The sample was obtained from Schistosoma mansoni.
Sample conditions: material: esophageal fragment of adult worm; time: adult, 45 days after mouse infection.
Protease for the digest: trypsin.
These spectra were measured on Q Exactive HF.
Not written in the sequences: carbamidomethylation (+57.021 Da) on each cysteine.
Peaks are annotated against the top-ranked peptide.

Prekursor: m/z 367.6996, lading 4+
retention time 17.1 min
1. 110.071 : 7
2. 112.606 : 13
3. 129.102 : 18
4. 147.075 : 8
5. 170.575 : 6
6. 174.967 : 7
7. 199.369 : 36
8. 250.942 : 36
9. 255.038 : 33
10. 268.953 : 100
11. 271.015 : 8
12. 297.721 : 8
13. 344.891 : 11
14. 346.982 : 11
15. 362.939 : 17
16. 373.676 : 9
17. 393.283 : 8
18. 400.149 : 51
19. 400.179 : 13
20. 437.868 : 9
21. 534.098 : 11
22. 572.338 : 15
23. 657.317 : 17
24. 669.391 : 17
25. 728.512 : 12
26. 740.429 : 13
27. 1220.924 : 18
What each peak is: y5 572.338, y6 +P 669.391, y7 +A 740.429, y1-H2O 129.102
Ranked matches: {"AANKVDEAPPKEAK": "60%"}